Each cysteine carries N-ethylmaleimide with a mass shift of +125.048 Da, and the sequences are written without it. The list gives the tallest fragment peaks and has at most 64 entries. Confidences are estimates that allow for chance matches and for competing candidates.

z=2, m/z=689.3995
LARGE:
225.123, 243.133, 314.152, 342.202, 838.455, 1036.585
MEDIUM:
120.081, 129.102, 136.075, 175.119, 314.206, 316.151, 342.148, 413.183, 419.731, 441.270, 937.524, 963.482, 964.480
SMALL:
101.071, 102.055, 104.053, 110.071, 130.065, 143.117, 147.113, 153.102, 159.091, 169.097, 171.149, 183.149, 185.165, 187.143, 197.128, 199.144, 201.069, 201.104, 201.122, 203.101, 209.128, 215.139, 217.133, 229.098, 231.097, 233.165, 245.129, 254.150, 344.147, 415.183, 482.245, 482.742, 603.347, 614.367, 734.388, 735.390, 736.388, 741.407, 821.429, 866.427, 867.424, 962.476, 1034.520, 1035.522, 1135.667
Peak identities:
Imm-Q	101.07
a1	102.06
Imm-F	120.08
Imm-Y	136.08
VV-28 internal	171.15
y1	175.12
VP internal	197.13
VV internal	199.14
a2	215.14
PF-28 internal	217.13
b2-18	225.12
b2	243.13
PF internal	245.13
a3	314.21
b3	342.20
y6^2	419.73
b4	441.27
y5	741.41
y6-17	821.43
y6	838.46
y7	937.52
y8	1036.59
y9	1135.67
Leading candidate: [+42.0106]-SLVVVPFYQKR
Assignment confidence: 99%
Calculated mass: 1376.7816 Da | Precursor error: +2.0 ppm | Backbone bonds with an ion: 6 of 10 | Taxon: Rattus norvegicus
Apparently also in the isolation window: CLAPMMSEVIR (2+, m/z 687.83): b2 342.15, b3 413.18, y5 603.35, y6 734.39, y8 962.48

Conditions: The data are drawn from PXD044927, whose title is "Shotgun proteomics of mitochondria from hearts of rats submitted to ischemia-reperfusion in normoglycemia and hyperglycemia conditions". The sample material stems from Rattus norvegicus. Conditions of this sample: material: cardiac mitochondria; treatment: ex vivo ischemia-reperfusion; medium: hyperglycemic Krebs-Henseleit buffer. Protease: trypsin. Mass spectrometer: Q Exactive HF.